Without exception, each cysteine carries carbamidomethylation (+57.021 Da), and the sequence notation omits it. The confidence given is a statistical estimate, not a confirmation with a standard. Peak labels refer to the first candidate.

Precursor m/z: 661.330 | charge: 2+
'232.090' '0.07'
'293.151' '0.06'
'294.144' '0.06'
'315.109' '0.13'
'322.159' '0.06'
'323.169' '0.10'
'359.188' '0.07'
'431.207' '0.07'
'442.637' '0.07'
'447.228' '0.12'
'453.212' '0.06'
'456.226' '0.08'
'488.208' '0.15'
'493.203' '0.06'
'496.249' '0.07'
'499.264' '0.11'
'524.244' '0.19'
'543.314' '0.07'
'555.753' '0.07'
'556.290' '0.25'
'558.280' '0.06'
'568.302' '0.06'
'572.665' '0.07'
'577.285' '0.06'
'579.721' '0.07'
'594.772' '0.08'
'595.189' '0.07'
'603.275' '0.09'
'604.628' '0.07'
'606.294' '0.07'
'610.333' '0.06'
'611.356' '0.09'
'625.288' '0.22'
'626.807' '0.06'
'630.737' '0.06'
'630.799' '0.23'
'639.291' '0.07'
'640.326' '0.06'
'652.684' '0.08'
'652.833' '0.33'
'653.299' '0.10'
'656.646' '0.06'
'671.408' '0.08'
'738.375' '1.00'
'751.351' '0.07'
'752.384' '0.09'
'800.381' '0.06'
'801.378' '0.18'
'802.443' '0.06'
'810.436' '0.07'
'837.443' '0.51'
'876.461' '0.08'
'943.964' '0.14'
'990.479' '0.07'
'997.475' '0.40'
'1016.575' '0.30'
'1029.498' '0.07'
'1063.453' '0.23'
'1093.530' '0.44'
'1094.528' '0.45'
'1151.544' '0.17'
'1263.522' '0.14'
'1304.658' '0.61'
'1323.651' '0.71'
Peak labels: y6 738.375 | y7 837.443 | y9 1094.528 | y8 997.475 | y5 625.288 | y4 524.244 | y10 1151.544 | GPC internal 315.109 | y3 453.212
Potential peptides:
#1 AVGPCVITAYDR (confidence 99%)
Mods: only the fixed ones
Monoisotopic mass: 1320.6496 Da
Share of listed intensity explained: 31%
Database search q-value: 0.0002
Neutral mass: 1320.645 Da

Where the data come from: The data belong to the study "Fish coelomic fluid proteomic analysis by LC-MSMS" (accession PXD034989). The digestion used trypsin. Mass spectrometer: timsTOF Pro.